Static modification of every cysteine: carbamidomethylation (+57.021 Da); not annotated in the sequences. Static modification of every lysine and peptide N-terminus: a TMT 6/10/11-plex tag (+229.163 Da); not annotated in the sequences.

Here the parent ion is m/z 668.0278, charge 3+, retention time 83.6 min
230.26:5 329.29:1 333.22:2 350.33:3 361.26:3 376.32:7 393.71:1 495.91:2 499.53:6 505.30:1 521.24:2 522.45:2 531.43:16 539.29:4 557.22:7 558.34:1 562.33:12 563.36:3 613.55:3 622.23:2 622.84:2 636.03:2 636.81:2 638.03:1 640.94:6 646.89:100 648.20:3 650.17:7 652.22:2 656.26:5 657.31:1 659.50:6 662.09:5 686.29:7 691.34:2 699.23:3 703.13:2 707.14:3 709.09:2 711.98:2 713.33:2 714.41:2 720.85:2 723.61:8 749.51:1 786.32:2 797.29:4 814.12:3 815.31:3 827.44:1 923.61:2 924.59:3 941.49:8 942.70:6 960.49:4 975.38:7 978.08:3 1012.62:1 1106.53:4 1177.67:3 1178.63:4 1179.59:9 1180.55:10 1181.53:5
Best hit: VLDVGIDAGM[+15.9949]SHGEK, probability 0.99
Molecular formula: C80[13C]8H146N20[15N]2O28S
Monoisotopic mass: 2001.0607 Da
Precursor mass error: +0.4 ppm
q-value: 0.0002
Protein match: DnaJ subfamily A member 2 (PAPYR_431, A0ABQ8UVP4)
Order not shown by the fragments: V1-D3, I6-D7, G9-M10, G13-E14
Fragment ions: 376.32 y1 | 495.91 y7^2+ | 531.43 y8^2+ | 539.29 b3-H2O | 557.22 b3 | 558.34 b3 isotope | 562.33 y3 | 563.36 y3 isotope | 656.26 b4 | 657.31 b4 isotope | 699.23 y4 | 713.33 b5 | 720.85 b12^2+ | 723.61 y12^2+ | 786.32 y5 | 814.12 b14^2+ | 941.49 b7 | 1012.62 b8

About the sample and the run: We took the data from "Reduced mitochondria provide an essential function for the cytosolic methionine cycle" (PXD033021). Sample: Paratrimastix pyriformis. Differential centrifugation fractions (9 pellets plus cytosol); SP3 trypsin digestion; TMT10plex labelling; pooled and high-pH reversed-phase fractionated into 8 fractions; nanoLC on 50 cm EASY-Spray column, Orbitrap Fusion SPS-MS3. Recorded for this sample: material: cells; tmt channels: differential centrifugation subcellular fractions (LOPIT). Proteins were digested with trypsin. The mass spectrometer used was Orbitrap Fusion, with CID as the fragmentation method. Fragment m/z values are accurate only to about 0.5.